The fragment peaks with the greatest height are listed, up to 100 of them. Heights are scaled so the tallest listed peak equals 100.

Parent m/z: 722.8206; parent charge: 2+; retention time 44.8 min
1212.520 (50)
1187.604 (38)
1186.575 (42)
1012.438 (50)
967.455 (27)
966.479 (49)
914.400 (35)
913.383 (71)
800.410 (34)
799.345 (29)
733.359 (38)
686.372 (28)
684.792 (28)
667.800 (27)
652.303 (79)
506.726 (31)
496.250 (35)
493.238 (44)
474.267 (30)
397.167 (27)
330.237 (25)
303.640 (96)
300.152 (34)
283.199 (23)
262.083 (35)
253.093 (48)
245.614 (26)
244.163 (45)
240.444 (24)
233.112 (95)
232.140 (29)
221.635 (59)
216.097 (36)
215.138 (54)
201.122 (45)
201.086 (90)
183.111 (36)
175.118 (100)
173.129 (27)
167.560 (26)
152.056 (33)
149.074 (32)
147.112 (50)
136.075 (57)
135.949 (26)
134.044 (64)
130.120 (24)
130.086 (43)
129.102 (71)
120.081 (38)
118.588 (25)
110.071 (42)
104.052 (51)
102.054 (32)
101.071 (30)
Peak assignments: 134.044 y1, 233.112 y2, 253.093 b2, 652.303 b6, 799.345 b7, 913.383 b8, 1012.438 b9, 506.726 b9^2, 1212.520 b11, 300.152 int(VAE), 101.071 imm Q, 102.054 imm E, 104.052 imm M, 110.071 imm H
Suggested sequence: DHASIQM[+15.9949]NVAEVD, firm
Mods: oxidation on M7
Formula: C58H93N17O24S
Calculated mass: 1443.6300 Da
Matched intensity: 30%
Protein's organism: Homo sapiens
Measured neutral mass: 1443.627 Da
Specificity: one end was not made by the enzyme
Order not shown by the fragments: D1-H2, A3-Q6, A10-E11

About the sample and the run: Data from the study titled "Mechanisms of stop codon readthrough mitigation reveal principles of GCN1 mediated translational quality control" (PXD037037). The study's record names Caenorhabditis elegans and Homo sapiens. The proteins underwent trypsin digestion. The instrument was Q Exactive HF, and the fragmentation method was HCD.